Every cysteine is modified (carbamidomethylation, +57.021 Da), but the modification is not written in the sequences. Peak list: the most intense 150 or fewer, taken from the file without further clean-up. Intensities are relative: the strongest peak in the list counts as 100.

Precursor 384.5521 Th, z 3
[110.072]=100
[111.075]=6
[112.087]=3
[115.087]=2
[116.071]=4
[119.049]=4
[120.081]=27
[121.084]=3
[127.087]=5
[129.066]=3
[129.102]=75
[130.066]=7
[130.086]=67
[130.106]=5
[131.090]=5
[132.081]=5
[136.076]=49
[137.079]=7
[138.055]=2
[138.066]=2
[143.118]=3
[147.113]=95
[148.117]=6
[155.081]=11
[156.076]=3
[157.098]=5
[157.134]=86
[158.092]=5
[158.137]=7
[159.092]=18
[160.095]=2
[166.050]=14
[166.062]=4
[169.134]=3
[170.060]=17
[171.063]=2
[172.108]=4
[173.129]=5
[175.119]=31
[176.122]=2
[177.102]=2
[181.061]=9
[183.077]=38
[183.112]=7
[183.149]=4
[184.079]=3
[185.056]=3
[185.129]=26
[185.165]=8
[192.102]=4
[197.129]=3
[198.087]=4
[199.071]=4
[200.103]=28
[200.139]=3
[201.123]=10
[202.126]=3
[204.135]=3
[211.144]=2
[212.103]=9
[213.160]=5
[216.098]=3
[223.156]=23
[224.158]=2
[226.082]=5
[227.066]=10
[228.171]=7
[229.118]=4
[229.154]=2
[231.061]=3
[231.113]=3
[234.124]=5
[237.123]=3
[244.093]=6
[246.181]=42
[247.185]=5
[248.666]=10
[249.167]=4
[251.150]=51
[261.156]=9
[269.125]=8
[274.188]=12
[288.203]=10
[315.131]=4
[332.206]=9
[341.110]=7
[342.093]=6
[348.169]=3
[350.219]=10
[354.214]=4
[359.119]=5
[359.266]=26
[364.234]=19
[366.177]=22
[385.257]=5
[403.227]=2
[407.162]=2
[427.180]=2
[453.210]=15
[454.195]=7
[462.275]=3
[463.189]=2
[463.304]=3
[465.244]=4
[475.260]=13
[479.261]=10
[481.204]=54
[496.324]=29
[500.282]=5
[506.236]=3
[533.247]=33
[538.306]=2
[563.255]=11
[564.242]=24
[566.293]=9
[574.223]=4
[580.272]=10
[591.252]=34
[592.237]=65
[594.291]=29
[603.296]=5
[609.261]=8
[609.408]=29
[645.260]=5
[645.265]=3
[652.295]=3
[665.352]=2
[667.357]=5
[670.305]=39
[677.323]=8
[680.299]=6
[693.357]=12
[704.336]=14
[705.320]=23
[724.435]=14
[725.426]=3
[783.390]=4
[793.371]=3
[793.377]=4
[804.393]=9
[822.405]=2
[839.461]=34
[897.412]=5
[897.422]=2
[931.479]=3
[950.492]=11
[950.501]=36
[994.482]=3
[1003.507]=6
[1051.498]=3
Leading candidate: LAQDDLHIVK 99%
Mods: none | Error: -0.1 ppm | Matched intensity: 44% | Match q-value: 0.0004 | Order not fixed by the main ion series: L1-A2
Ion assignments: 110.072 immonium H | 111.075 immonium H isotope | 129.102 y1-H2O | 130.086 y1-NH3 | 130.106 y1-H2O isotope | 131.090 y1-NH3 isotope | 147.113 y1 | 148.117 y1 isotope | 157.134 a2 | 158.137 a2 isotope | 185.129 b2 | 228.171 y2-H2O | 229.154 y2-NH3 | 246.181 y2 | 247.185 y2 isotope | 248.666 y4^2 | 249.167 y4^2 isotope | 315.131 AQD internal | 350.219 HIV internal | 359.119 QDD internal | 359.266 y3 | 364.234 LHI internal | 366.177 DLH internal | 463.304 LHIV internal | 475.260 y8-H2O^2 | 479.261 DLHI internal | 481.204 DDLH internal | 496.324 y4 | 609.408 y5 | 724.435 y6 | 793.377 b7 | 839.461 y7 | 950.492 y8-NH3

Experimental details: Species listed for the study: Spodoptera frugiperda and Trichoplusia ni. Recorded for this sample: strain: Sf21; material: cells; extract: tryptic peptides, high pH reversed-phase prefractionated; method: MaxQuant Andromeda peak list, HCD FTMS. Peptides were generated by digestion with trypsin. Peaks come from MaxQuant's processed lists, in which most multiply charged fragments are given as 1+.